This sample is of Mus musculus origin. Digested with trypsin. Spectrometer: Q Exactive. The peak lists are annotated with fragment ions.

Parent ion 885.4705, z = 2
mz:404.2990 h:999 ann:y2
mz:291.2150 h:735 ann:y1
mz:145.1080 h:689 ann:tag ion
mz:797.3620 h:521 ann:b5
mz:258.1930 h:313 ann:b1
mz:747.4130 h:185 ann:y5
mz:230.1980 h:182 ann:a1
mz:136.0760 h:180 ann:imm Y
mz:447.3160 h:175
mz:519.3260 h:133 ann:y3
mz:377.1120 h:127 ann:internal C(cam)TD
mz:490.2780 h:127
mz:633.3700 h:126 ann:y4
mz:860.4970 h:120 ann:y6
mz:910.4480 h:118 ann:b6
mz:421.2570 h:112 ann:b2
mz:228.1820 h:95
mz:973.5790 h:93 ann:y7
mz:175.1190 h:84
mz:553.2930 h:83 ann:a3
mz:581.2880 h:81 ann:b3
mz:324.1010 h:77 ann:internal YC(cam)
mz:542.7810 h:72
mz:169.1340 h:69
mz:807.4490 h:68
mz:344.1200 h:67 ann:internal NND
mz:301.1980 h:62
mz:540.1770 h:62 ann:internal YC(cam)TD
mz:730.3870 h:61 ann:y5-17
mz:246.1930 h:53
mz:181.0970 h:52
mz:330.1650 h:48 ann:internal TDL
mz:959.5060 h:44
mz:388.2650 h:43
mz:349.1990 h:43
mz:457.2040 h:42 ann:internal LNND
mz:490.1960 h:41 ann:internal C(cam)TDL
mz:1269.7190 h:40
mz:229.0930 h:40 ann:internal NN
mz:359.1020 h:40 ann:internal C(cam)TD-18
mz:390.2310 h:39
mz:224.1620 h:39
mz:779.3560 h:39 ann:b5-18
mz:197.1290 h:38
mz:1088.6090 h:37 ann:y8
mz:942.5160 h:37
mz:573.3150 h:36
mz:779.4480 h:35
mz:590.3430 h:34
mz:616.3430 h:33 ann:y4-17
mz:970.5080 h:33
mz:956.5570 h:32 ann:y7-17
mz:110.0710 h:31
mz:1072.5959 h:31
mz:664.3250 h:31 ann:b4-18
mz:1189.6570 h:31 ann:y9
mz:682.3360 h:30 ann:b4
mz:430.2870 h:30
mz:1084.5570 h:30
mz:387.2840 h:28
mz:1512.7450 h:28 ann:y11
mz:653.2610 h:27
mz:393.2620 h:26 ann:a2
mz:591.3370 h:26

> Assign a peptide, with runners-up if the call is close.
(itraq4)-IYC(cam)TDLLNNDLK(itraq4) (prob. 99%)

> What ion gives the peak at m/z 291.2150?
Identity of m/z 291.2150: y1 - the last residue (K), charge 1+.

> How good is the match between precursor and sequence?
Calculation gives m/z 885.4709, hence an error of -0.5 ppm.

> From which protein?
Sperm acrosome membrane-associated protein 3 (Spaca3, Q9D9X8), residues 170 to 181.

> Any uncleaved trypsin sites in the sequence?
No.